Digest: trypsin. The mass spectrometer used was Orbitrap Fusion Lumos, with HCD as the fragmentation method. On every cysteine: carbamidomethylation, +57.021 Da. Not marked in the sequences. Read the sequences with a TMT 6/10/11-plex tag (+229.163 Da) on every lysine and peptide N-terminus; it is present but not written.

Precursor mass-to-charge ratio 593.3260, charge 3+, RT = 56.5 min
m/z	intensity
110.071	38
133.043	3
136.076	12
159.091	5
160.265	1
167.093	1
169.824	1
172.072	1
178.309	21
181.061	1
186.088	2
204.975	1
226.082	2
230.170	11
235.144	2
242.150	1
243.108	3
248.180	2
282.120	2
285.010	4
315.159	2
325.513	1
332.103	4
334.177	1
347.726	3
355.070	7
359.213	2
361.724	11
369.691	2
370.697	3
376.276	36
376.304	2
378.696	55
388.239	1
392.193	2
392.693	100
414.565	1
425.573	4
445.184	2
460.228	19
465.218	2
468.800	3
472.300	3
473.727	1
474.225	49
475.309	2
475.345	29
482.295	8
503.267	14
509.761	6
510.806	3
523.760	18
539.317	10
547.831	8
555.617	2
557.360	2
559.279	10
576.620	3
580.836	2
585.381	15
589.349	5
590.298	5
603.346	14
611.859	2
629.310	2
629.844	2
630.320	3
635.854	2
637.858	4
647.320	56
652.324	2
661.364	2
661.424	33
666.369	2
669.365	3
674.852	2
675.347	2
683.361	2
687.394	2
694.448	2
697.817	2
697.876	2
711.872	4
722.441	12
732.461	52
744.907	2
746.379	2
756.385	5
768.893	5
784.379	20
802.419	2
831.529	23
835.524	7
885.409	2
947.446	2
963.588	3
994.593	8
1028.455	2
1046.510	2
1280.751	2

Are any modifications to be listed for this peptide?
No, there is none to report.

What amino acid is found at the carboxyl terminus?
Lysine, K.

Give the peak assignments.
376.276 = y(1)+ +K, 475.345 = y(2)+ +V, 661.424 = y(3)+ +W, 732.461 = y(4)+ +A, 831.529 = y(5)+ +V, 994.593 = y(6)+ +Y, 388.239 = b(2)+ +SA, 503.267 = b(3)+ +D, 590.298 = b(4)+ +S, 647.320 = b(5)+ +G, 784.379 = b(6)+ +H, 392.693 = b(6)++, 947.446 = b(7)+ +Y, 474.225 = b(7)++, 1046.510 = b(8)+ +V, 523.760 = b(8)++, 559.279 = b(9)++ +A, 652.324 = b(10)++ +W, 629.844 = y(9)-NH3++, 629.310 = b(5)-H2O+, 465.218 = b(7)-H2O++, 756.385 = a(6)+, 282.120 = int SGH, 334.177 = int YVA, 445.184 = int SGHY, 110.071 = imm(H), 136.076 = imm(Y), 159.091 = imm(W), 230.170 = tag ion

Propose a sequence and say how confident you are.
1) SADSGHYVAWVK | 99%

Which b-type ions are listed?
b2, b3, b4, b5, b6, b7, b8, b9 and b10.

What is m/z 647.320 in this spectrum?
m/z 647.320 = b(5)+; the first 5 residues (SADSG), charge 1+.

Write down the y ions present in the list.
y1, y2, y3, y4, y5 and y6.